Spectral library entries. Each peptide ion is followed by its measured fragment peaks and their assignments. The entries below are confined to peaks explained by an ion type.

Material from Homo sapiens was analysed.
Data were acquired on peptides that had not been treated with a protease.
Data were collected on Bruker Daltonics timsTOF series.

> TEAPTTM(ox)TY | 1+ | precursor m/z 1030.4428
[729.306,100] (y6), [1012.426,44] (p-H2O), [800.343,24] (y7),
[849.340,19] (b8), [531.215,18] (y4), [583.267,14] (b6-H2O),
[966.436,14] (p-CH4SO), [601.270,14] (b6), [665.298,14] (y6-CH4SO),
[548.234,12] (internal PTTM(ox)T), [782.345,9] (y7-H2O), [711.289,7] (y6-H2O),
[500.241,6] (b5), [831.337,6] (b8-H2O), [430.156,5] (y3),
[736.346,5] (y7-CH4SO), [748.310,4] (b7)
Match confidence: 0.99

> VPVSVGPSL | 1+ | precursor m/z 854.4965
[464.282,100] (b5-H2O), [539.317,81] (b6), [836.452,79] (p-H2O),
[559.305,66] (y6), [755.423,61] (y8), [365.210,61] (b4-H2O),
[383.223,53] (b4), [482.289,45] (b5), [373.203,42] (y4),
[472.269,34] (y5), [440.241,30] (internal PVSVG), [454.291,28] (a5),
[521.301,23] (b6-H2O), [284.154,18] (internal PVS), [705.395,18] (b8-H2O),
[511.312,15] (a6), [658.363,14] (y7), [636.358,10] (b7),
[723.399,9] (b8), [737.413,8] (y8-H2O), [316.181,8] (y3),
[266.144,7] (internal PVS-H2O)
Match confidence: 0.99